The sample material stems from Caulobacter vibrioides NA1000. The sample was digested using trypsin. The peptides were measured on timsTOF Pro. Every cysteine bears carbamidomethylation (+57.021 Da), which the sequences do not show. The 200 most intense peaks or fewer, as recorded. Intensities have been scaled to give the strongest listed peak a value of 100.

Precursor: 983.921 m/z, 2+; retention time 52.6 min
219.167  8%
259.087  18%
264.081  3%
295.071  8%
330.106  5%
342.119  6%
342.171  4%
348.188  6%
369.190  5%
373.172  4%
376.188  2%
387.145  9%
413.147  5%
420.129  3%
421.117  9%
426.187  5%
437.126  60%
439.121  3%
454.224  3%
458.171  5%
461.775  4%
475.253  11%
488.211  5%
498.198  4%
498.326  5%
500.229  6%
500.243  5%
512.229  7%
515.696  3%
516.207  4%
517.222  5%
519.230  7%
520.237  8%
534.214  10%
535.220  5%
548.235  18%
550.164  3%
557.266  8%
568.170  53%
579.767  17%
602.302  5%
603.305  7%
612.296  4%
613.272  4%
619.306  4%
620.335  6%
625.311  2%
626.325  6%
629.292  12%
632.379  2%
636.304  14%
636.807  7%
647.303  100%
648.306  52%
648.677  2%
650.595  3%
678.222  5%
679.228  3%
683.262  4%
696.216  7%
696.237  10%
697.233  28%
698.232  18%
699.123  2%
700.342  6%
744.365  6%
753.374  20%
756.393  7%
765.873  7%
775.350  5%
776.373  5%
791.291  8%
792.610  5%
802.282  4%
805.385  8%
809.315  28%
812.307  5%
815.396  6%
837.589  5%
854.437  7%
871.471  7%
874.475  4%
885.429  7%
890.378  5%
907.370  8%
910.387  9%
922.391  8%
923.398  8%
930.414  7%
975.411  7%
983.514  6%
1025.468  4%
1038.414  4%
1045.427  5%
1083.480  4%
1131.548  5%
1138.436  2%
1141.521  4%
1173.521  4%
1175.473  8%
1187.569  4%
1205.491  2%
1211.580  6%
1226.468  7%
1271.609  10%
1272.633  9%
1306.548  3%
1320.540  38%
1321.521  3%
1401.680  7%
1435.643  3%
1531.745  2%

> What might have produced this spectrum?
FVGDDIPADDLLQMCEE (prob. 0.99)

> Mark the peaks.
y2-H2O	259.087
internal-MCE	421.117
y3	437.126
internal-PADDL	512.229
b5-H2O	516.207
b5	534.214
b5 isotope	535.220
y4-H2O	550.164
y4	568.170
a6	619.306
b6-H2O	629.292
b6	647.303
b6 isotope	648.306
y5-H2O	678.222
y5-H2O isotope	679.228
y5	696.237
b7	744.365
y6-H2O	791.291
y6	809.315
b8	815.396
y7	922.391
y7 isotope	923.398
b9	930.414
prec-NH3++	975.411
b10	1045.427
y10-H2O	1205.491
b12	1271.609
y11	1320.540